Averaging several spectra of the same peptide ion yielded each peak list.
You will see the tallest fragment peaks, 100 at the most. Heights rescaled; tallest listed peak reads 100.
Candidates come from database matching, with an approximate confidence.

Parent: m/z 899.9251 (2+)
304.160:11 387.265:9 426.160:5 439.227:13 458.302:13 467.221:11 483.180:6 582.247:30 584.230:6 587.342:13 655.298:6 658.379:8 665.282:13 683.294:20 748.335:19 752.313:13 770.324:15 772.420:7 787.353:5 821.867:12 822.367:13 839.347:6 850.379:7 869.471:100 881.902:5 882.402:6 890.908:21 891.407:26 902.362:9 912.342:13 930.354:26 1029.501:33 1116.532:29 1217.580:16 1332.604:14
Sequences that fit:
- VGFYDTSC(cam)PNAEALVR | 99%
Mods: carbamidomethylation on C8; Chemical formula: C78H119N21O26S; Theoretical neutral mass: 1797.8356 Da; Share of listed intensity explained: 95%; Bonds covered: 13 of 15; Source protein: Peroxidase 1 (PER1, A5H8G4)
Interpreted peaks: 387.265 y3; 458.302 y4; 587.342 y5; 658.379 y6; 772.420 y7; 869.471 y8; 1029.501 y9; 1116.532 y10; 1217.580 y11; 1332.604 y12; 748.335 y13++; 821.867 y14++; 850.379 y15++; 304.160 b3; 467.221 b4; 582.247 b5; 683.294 b6; 770.324 b7; 930.354 b8; 665.282 b6-H2O; 752.313 b7-H2O; 912.342 b8-H2O; 439.227 a4; 655.298 a6; 902.362 a8; 890.908 prec-H2O++; 891.407 prec-NH3++; 426.160 int(FYD); 483.180 int(GFYD); 822.367 y14++ 13C

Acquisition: In terms of species, the sample is from Zea mays. Ions fragmented via CID.